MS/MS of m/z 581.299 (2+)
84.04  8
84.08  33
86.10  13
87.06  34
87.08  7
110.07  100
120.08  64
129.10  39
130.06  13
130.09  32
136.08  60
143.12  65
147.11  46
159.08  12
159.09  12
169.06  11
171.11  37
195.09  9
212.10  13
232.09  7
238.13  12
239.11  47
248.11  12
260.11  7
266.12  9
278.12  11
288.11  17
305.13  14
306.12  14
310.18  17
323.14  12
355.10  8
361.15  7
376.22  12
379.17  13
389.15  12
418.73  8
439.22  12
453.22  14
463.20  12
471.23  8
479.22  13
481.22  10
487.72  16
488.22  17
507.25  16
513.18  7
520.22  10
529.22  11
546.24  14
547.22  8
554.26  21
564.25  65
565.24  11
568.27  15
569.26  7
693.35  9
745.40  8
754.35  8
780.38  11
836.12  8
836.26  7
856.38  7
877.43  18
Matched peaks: imm. K-NH3 = 84.08, imm. N = 87.06, y1-H2O+ = 129.10, y1-NH3+ = 130.09, a2+ = 143.12, y1+ = 147.11, b2+ = 171.11, y4+ = 376.22, y9++ = 439.22, y10-NH3++ = 487.72, y10-NH3++ M+1 = 488.22, y5+ = 507.25, y7+ = 693.35, y8+ = 780.38, y9+ = 877.43
Match: AVNPSSVMGATK
P(correct): 99%
Calculated mass: 1160.5860 Da
Intensity explained: 33%
Bond coverage: 7 of 11
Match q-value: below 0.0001
Protein: Putative polysaccharide biosynthesis protein EpsC (epsC, A0A0K2GFY8)
Position in protein: 428-439

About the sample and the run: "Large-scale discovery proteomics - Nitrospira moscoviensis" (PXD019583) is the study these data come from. Species: Nitrospira moscoviensis. Sample details: run type: fraction series; strain: M-1; genome: NZ_CP011801.1; material: cells; medium: NOB mineral salts medium with nitrite; setting: membrane bioreactor, steady state; extract: soluble protein fraction, high pH reversed-phase fractionated; fraction: high pH fraction 8. The proteins were cleaved with trypsin. Acquisition was done on Q Exactive.